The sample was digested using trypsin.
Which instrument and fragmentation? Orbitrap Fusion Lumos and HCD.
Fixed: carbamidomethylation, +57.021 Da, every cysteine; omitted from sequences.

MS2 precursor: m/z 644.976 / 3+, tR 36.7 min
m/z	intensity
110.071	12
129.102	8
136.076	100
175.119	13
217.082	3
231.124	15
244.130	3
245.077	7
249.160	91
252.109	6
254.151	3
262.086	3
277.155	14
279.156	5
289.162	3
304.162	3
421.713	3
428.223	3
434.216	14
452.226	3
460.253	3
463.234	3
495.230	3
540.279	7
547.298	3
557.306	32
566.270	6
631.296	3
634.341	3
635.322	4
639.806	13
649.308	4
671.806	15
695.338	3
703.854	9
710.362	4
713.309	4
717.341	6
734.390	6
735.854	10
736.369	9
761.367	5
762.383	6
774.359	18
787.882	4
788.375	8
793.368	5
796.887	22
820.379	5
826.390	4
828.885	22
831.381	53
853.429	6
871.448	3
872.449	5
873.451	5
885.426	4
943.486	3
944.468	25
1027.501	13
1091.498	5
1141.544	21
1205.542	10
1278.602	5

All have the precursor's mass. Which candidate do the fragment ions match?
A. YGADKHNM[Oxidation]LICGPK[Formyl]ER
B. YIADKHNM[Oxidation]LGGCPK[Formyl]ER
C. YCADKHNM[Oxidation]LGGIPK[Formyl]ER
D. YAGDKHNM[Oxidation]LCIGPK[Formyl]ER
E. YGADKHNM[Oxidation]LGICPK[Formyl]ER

YIADKHNM[Oxidation]LGGCPK[Formyl]ER, option B. Matched b and y ions: 8 for A, 19 for B, 6 for C, 7 for D and 8 for E.

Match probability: 90%
Peak identities:
imm. Y 136.08
a2 249.16
y7 831.38
y4 557.31
y8 944.47
y14-CH4SO++ 796.89
y14++ 828.89
b10-H2O 1141.54
y6 774.36
y11++ 671.81
b2 277.16
y9-CH4SO 1027.50
y11-CH4SO++ 639.81
y1 175.12
imm. H 110.07
y12++ 735.85
y10 1205.54
y12-CH4SO++ 703.85
y4-NH3 540.28
y5 717.34
internal HN 252.11
y15-CH4SO++ 853.43
y11-CH4SO 1278.60
y14-NH3++ 820.38
y13-CH4SO++ 761.37
y13++ 793.37
y9 1091.50
y4++ 279.16
y15++ 885.43
b6-H2O 710.36
b7++ 421.71
internal ADKH 452.23
internal DK 244.13
b8++ 495.23
internal PK[Formyl] 254.15
y3 460.25
y2 304.16
internal NM[Oxidation] 262.09